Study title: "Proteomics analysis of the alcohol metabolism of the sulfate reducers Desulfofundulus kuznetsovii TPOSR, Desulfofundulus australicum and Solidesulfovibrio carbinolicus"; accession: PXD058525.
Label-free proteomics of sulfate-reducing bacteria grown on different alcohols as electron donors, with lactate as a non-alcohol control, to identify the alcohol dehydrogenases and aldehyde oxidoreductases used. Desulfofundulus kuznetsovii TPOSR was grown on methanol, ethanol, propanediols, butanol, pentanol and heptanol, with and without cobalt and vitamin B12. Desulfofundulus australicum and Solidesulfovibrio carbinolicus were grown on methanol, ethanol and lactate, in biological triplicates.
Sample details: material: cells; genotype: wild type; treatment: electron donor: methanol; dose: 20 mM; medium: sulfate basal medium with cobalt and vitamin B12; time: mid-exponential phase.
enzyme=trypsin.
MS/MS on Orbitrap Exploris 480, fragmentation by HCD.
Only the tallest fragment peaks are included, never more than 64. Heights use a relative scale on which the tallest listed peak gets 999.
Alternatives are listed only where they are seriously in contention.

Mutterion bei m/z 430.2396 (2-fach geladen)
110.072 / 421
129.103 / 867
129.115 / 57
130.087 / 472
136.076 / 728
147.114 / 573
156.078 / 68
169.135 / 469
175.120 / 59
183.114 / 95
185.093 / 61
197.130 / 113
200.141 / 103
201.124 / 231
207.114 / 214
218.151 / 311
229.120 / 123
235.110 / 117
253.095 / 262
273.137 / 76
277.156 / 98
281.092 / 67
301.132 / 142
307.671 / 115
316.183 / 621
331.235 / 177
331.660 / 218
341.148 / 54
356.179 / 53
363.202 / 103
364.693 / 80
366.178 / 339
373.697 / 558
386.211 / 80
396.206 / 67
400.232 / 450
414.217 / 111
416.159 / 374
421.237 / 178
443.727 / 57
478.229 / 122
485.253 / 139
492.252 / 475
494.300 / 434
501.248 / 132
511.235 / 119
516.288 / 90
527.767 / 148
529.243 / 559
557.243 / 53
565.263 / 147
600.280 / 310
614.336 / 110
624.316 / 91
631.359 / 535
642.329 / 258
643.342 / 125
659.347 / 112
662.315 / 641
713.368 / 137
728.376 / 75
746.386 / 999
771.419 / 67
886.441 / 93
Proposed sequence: IDHYLAK
Match probability: 99%
Theoretical neutral mass: 858.4600 Da
Error: +5.5 ppm
Bonds covered: 6 of 6
Precursor neutral mass: 858.465 Da
Peak identities:
110.072 / 421 immonium H
129.103 / 867 y1-H2O
129.115 / 57 unknown
130.087 / 472 y1-NH3
136.076 / 728 immonium Y
147.114 / 573 y1
156.078 / 68 unknown
169.135 / 469 unknown
175.120 / 59 unknown
183.114 / 95 unknown
185.093 / 61 unknown
197.130 / 113 unknown
200.141 / 103 y2-H2O
201.124 / 231 a2
207.114 / 214 unknown
218.151 / 311 y2
229.120 / 123 b2
235.110 / 117 unknown
253.095 / 262 int(DH)
273.137 / 76 int(HY-CO)
277.156 / 98 int(YL)
281.092 / 67 unknown
301.132 / 142 int(HY)
307.671 / 115 y5-NH3^2+
316.183 / 621 y5^2+
331.235 / 177 y3
331.660 / 218 unknown
341.148 / 54 unknown
356.179 / 53 unknown
363.202 / 103 unknown
364.693 / 80 y6-H2O^2+
366.178 / 339 b3
373.697 / 558 y6^2+
386.211 / 80 unknown
396.206 / 67 unknown
400.232 / 450 unknown
414.217 / 111 int(HYL)
416.159 / 374 int(DHY)
421.237 / 178 prec-H2O^2+
443.727 / 57 unknown
478.229 / 122 unknown
485.253 / 139 int(HYLA)
492.252 / 475 unknown
494.300 / 434 y4
501.248 / 132 a4
511.235 / 119 b4-H2O
516.288 / 90 unknown
527.767 / 148 unknown
529.243 / 559 b4
557.243 / 53 unknown
565.263 / 147 unknown
600.280 / 310 unknown
614.336 / 110 y5-NH3
624.316 / 91 b5-H2O
631.359 / 535 y5
642.329 / 258 b5
643.342 / 125 unknown
659.347 / 112 unknown
662.315 / 641 unknown
713.368 / 137 b6
728.376 / 75 y6-H2O
746.386 / 999 y6
771.419 / 67 unknown
886.441 / 93 unknown